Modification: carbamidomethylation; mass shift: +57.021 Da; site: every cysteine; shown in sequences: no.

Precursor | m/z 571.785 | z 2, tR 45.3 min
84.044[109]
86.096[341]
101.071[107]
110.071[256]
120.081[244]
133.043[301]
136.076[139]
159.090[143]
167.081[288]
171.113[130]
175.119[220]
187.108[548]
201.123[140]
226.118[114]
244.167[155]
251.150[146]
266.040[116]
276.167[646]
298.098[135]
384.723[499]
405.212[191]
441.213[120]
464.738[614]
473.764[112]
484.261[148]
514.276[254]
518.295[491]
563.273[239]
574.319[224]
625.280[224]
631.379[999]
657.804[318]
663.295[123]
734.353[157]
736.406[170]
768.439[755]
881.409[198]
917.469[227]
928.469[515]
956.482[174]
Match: DVCHLLETR
P(correct): 99%
Modifications: only the fixed ones | Matched intensity: 68% | Cleavages seen: 8 of 8 | Taxon: Toxoplasma gondii | Measured neutral mass: 1141.555 Da
Ion assignments:
| m/z | ion |
|---|---|
| 84.044 | E-H2O immonium |
| 86.096 | L/I immonium |
| 110.071 | H immonium |
| 133.043 | C(cam) immonium |
| 175.119 | y1 |
| 187.108 | a2 |
| 251.150 | int. HL |
| 276.167 | y2 |
| 298.098 | int. CH |
| 384.723 | y6++ |
| 405.212 | y3 |
| 464.738 | y7++ |
| 514.276 | y8++ |
| 518.295 | y4 |
| 563.273 | parent-NH3++ |
| 625.280 | b5 |
| 631.379 | y5 |
| 768.439 | y6 |
| 928.469 | y7 |

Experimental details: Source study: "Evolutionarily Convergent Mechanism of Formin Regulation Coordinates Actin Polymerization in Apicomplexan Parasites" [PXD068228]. Taxonomy: Toxoplasma gondii ME49. Recorded for this sample: strain: ME49; extract: in-gel tryptic digest. Proteins were cut into peptides with trypsin. MS/MS acquired on Orbitrap Eclipse.